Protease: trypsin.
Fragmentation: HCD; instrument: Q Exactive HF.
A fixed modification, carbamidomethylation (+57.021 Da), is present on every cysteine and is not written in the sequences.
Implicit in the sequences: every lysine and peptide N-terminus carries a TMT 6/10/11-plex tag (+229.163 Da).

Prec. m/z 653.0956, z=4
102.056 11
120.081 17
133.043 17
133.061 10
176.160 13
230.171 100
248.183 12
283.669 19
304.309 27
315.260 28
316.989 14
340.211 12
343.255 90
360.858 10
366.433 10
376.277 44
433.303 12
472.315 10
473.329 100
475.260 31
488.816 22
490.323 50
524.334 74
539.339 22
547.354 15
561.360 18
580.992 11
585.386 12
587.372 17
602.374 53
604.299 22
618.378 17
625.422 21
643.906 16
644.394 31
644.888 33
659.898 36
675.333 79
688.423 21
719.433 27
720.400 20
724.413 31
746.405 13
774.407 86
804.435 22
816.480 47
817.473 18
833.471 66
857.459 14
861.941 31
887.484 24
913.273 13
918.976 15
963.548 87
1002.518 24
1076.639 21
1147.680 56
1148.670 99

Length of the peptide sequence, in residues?
Number of residues: 17.

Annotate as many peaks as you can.
376.277 [y1 +K] | 488.816 [y4^2 +ENK] | 524.334 [y5^2 +A] | 602.374 [y7^2 +GV] | 659.898 [y8^2 +D] | 724.413 [y9^2 +E] | 804.435 [y10^2 +C] | 861.941 [y11^2 +D] | 604.299 [b3 +VDC] | 675.333 [b4 +A] | 774.407 [b5 +V] | 887.484 [b6 +L] | 1002.518 [b7 +D] | 746.405 [a5] | 102.056 [immonium E] | 133.043 [immonium C(cam)] | 230.171 [tag ion]

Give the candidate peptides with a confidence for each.
VDCAVLDCEDGVAENKK 98%
Further peaks fit a co-eluting peptide: LFGATNPK (2+, m/z 653.40): 473.329 [y2] | 490.323 [b2] | 587.372 [y3] | 688.423 [y4] | 719.433 [b5] | 816.480 [y6] | 833.471 [b6] | 963.548 [y7]